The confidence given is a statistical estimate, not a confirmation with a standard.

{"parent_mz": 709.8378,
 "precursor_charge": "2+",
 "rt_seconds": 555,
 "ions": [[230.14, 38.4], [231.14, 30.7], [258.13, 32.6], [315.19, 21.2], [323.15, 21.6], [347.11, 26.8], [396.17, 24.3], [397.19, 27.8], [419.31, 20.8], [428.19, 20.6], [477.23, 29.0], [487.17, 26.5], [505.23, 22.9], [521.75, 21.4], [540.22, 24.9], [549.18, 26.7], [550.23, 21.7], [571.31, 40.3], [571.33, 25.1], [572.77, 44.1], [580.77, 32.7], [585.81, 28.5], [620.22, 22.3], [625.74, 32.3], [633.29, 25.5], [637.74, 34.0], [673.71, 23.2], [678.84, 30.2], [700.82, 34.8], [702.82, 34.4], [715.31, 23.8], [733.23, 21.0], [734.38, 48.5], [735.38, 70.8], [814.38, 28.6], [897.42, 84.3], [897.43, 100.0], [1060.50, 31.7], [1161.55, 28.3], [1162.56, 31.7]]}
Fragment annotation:
- 477.23: y4
- 521.75: y9-H2O²⁺
- 572.77: y10-NH3²⁺
- 700.82: precursor-H2O²⁺
- 734.38: y7
- 897.43: y8
- 1060.50: y9
- 1161.55: y10
- 1162.56: y10 isotope
Proposed peptide: AWTYYSAVNSEK (highly likely, 90%)
Modifications: none
Formula: C65H91N15O21
Bond coverage: 5 of 11
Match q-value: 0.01
Observed mass: 1417.661 Da
Order not shown by the fragments: A1-W2, S6-V8, N9-K12

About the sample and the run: Proteins were cut into peptides with trypsin.